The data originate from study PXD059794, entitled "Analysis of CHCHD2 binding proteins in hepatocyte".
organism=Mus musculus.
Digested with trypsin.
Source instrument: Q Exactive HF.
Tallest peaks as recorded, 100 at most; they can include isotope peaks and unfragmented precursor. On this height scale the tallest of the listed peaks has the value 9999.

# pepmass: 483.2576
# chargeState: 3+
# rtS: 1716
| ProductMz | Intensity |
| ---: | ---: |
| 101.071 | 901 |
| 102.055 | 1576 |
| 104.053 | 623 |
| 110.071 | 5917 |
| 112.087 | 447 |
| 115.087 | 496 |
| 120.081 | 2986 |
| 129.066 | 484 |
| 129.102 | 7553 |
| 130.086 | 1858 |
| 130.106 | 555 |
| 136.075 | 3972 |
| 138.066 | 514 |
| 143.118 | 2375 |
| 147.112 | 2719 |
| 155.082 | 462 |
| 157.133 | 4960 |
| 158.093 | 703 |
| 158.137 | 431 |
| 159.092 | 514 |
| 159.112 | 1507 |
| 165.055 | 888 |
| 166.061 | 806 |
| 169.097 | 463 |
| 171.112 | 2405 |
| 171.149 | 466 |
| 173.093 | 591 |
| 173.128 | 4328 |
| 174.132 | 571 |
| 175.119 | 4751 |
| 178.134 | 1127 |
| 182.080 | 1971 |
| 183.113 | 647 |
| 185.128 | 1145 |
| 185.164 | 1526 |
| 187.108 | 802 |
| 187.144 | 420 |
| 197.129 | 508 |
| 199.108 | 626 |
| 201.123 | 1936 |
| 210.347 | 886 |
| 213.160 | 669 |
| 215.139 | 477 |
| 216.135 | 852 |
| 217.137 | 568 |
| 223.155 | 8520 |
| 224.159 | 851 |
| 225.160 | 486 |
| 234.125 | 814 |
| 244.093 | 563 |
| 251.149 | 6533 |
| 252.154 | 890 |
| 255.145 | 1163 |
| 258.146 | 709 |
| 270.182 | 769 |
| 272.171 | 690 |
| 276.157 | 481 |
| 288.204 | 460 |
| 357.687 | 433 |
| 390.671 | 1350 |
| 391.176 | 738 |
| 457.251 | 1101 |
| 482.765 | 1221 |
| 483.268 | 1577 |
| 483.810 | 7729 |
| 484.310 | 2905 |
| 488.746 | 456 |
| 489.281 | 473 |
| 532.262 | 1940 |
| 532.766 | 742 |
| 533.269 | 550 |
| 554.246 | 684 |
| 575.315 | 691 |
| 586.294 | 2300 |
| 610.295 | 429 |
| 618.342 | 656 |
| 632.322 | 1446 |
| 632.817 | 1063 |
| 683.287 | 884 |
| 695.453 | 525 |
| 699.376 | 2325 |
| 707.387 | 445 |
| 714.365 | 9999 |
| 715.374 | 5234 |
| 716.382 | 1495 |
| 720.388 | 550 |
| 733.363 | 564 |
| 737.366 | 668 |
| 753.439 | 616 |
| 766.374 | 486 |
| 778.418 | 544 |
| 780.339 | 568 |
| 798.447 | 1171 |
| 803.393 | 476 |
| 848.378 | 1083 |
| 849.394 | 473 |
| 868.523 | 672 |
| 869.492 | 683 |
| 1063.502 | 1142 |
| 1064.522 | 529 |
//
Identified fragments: 175.119 (y1 +R), 618.342 (y4 +EWK), 733.363 (y5 +D), 848.378 (y6 +D), 488.746 (y7(2+) +K), 1063.502 (y8 +S), 532.262 (y8(2+)), 632.322 (y10(2+) +SI), 185.128 (b2 +AI), 158.093 (y1-17), 157.133 (a2), 102.055 (immonium E), 112.087 (immonium R-17), 159.092 (immonium W), 158.137 (a2 13C), 532.766 (y8(2+) 13C), 533.269 (y8(2+) 13C2)
Proposed peptide: AISISKDDEWKR
Conf.: 90%
Formula: C63H102N18O21 | Monoisotopic mass: 1446.7467 Da | Precursor mass error: +3.0 ppm | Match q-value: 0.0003 | Protein: Cytochrome P450 3A11 (Cyp3a11, Q64459) | Position in protein: 117-128 | Precursor neutral mass: 1446.751 Da